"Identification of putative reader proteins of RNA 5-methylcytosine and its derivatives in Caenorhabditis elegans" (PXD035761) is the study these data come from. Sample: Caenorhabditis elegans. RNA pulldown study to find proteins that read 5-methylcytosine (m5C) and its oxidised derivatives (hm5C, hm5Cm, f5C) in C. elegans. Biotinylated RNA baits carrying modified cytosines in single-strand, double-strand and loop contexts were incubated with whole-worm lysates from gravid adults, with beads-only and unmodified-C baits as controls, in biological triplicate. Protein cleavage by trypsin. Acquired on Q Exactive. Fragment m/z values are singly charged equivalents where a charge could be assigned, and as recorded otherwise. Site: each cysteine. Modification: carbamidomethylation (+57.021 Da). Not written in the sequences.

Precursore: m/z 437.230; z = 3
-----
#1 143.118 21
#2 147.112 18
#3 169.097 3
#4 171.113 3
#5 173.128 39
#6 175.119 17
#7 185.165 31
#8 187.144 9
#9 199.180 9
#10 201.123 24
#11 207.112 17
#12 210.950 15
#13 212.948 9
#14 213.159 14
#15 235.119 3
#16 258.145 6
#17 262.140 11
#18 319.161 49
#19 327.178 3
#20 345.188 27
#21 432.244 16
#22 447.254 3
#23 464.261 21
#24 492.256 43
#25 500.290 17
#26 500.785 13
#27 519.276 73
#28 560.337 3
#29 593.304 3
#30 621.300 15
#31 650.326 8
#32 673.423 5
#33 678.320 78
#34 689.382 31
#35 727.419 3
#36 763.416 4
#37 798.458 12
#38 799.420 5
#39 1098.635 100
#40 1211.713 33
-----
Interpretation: RTSFEGISIGDK
Assignment confidence: 0.99
Mods: none | Elemental formula: C56H92N16O20 | Calculated monoisotopic mass: 1308.6674 Da | Cleavages seen: 9 of 11 | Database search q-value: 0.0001 | Protein's organism: Caenorhabditis elegans | Observed mass: 1308.668 Da | Residues the ladder does not order: R1-S3
Peak assignments: 147.112 -> y1+, 262.140 -> y2+, 319.161 -> y3+, 432.244 -> y4+, 519.276 -> y5+, 689.382 -> y7+, 345.188 -> b3+, 492.256 -> b4+, 621.300 -> b5+, 678.320 -> b6+, 327.178 -> b3-H2O+, 464.261 -> a4+, 593.304 -> a5+, 650.326 -> a6+, 143.118 -> internal-GI-CO, 171.113 -> internal-GI, 173.128 -> internal-IS-CO, 201.123 -> internal-IS, 258.145 -> internal-GIS